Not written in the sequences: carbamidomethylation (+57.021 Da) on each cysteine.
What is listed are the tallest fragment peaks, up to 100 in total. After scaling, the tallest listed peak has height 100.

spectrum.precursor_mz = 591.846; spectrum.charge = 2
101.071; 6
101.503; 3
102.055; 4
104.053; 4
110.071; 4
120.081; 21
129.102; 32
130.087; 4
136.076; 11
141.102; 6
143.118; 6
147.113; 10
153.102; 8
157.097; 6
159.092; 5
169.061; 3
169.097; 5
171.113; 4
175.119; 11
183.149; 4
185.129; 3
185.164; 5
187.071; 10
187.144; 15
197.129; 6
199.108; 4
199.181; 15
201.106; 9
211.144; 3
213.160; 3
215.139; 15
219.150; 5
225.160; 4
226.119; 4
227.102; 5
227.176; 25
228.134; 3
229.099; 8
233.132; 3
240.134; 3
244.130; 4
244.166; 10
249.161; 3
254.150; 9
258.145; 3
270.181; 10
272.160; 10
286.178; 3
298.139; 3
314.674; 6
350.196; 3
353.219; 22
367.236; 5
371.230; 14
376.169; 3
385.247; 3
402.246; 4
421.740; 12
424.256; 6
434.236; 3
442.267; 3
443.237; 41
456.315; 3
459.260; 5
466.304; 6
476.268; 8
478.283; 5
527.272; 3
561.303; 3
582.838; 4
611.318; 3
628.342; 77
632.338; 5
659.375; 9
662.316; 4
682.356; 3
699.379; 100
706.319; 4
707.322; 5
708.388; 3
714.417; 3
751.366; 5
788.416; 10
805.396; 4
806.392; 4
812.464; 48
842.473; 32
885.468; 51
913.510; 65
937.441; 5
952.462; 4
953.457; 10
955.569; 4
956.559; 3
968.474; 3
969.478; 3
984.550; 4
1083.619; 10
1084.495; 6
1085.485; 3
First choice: VGITIAPENIR - 0.99
PTMs: none
Observed mass: 1181.677 Da
Stretches of unproven order: P7-E8, N9-I10
Labelled peaks:
175.119 → y1 +R
402.246 → y3 +NI
628.342 → y5 +PE
314.674 → y5++
699.379 → y6 +A
350.196 → y6++
812.464 → y7 +I
913.510 → y8 +T
1083.619 → y10 +GI
157.097 → b2 +VG
270.181 → b3 +I
371.230 → b4 +T
611.318 → y5-NH3
682.356 → y6-NH3
353.219 → b4-H2O
466.304 → b5-H2O
129.102 → a2
582.838 → parent-H2O++
141.102 → internal-AP-CO
143.118 → internal-GI-CO
169.097 → internal-AP
171.113 → internal-GI
185.129 → internal-IA
187.144 → internal-IT-CO
197.129 → internal-IT-H2O
199.108 → internal-PE-CO
215.139 → internal-IT
227.102 → internal-PE
228.134 → internal-NI
254.150 → internal-GIT-H2O
272.160 → internal-GIT
286.178 → internal-TIA
298.139 → internal-APE
385.247 → internal-GITI
102.055 → imm E

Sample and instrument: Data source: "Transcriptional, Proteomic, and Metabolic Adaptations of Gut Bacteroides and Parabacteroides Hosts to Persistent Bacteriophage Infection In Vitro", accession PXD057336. The sample was digested using trypsin. The mass spectrometer used was Orbitrap Exploris 480, with HCD as the fragmentation method.